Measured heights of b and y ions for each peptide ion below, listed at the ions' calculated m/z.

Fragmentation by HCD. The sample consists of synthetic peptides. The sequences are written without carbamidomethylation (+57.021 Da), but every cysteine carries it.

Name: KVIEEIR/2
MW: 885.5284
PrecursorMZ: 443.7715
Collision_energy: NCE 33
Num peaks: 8
175.119 11 y(1)
228.171 5 b(2)
288.203 25 y(2)
341.255 1 b(3)
417.246 10 y(3)
546.288 22 y(4)
659.372 100 y(5)
758.441 60 y(6)

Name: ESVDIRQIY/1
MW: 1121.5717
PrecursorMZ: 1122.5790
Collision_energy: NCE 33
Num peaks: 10
182.081 1 y(1)
431.177 5 b(4)
544.261 2 b(5)
579.325 5 y(4)
692.409 100 y(5)
700.362 11 b(6)
807.436 2 y(6)
828.421 4 b(7)
941.505 6 b(8)
993.536 6 y(8)

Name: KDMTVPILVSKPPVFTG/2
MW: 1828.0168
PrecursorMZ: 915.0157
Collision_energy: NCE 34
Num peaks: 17
177.087 1 y(2)
244.129 19 b(2)
324.155 2 y(3)
375.170 11 b(3)
476.217 6 b(4)
499.291 2 b(9)++
520.277 4 y(5)
575.286 18 b(5)
617.329 100 y(6)
745.424 6 y(7)
785.423 2 b(7)
832.456 7 y(8)
898.507 2 b(8)
931.525 3 y(9)
997.575 1 b(9)
1044.609 3 y(10)
1254.746 10 y(12)

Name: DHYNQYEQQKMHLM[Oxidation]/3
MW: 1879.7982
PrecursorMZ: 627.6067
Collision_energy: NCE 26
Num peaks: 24
166.053 28 y(1)
253.093 77 b(2)
279.137 20 y(2)
402.199 4 y(6)++
411.164 3 b(6)++
416.156 13 b(3)
475.686 8 b(7)++
530.199 4 b(4)
530.749 5 y(8)++
547.237 13 y(4)
612.281 4 y(9)++
658.258 25 b(5)
667.792 4 b(10)++
675.332 15 y(5)
676.310 9 y(10)++
733.332 34 y(11)++
801.841 37 b(12)++
803.390 10 y(6)
814.863 100 y(12)++
821.321 13 b(6)
858.383 19 b(13)++
931.449 9 y(7)
950.364 15 b(7)
1060.491 4 y(8)

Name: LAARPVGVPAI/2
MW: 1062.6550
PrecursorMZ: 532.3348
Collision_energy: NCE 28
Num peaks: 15
132.102 5 y(1)
185.128 2 b(2)
203.139 3 y(2)
300.192 78 y(3)
382.742 6 b(8)++
412.267 2 b(4)
431.269 14 b(9)++
466.787 7 b(10)++
608.388 3 b(6)
652.403 1 y(7)
665.409 3 b(7)
764.478 100 b(8)
879.541 3 y(9)
932.568 10 b(10)
950.578 1 y(10)

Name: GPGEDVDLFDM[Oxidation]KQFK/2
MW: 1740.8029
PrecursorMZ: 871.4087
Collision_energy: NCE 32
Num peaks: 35
147.113 34 y(1)
155.081 94 b(2)
212.103 79 b(3)
294.181 81 y(2)
341.146 92 b(4)
422.240 40 y(3)
456.173 87 b(5)
536.778 9 y(8)++
550.335 45 y(4)
555.241 43 b(6)
594.292 9 y(9)++
643.826 11 y(10)++
660.792 2 b(12)++
670.268 49 b(7)
697.370 77 y(5)
701.340 15 y(11)++
724.822 6 b(13)++
765.861 11 y(12)++
783.352 23 b(8)
794.372 17 y(13)++
798.356 4 b(14)++
812.397 64 y(6)
842.898 32 y(14)++
930.420 13 b(9)
959.466 81 y(7)
1045.447 23 b(10)
1072.550 60 y(8)
1187.577 100 y(9)
1286.645 34 y(10)
1320.578 13 b(12)
1401.672 36 y(11)
1448.636 6 b(13)
1530.714 4 y(12)
1587.736 23 y(13)
1595.705 2 b(14)

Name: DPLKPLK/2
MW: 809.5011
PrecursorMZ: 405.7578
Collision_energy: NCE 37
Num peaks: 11
147.113 42 y(1)
213.087 19 b(2)
260.197 17 y(2)
326.171 6 b(3)
348.244 24 y(6)++
357.250 100 y(3)
454.266 2 b(4)
485.345 30 y(4)
551.319 3 b(5)
598.429 22 y(5)
695.481 4 y(6)

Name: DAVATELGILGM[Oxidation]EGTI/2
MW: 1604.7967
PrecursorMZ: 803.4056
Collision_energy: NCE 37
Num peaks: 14
132.102 22 y(1)
187.071 80 b(2)
233.150 26 y(2)
286.140 100 b(3)
357.177 33 b(4)
419.214 8 y(4)
458.225 14 b(5)
566.249 3 y(5)
587.267 30 b(6)
623.271 7 y(6)
700.351 10 b(7)
736.355 9 y(7)
757.373 17 b(8)
870.457 6 b(9)

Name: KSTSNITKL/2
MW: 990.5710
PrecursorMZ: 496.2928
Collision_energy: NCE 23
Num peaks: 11
132.102 11 y(1)
216.134 5 b(2)
260.197 28 y(2)
361.245 16 y(3)
430.745 20 b(8)++
631.341 28 b(6)
675.404 6 y(6)
732.389 100 b(7)
776.451 24 y(7)
860.484 20 b(8)
863.483 85 y(8)

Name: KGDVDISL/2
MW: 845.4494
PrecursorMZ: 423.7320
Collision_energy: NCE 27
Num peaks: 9
132.102 95 y(1)
219.134 100 y(2)
258.127 2 b(5)++
301.151 6 b(3)
358.185 8 b(7)++
400.219 14 b(4)
515.246 67 b(5)
628.330 87 b(6)
715.362 50 b(7)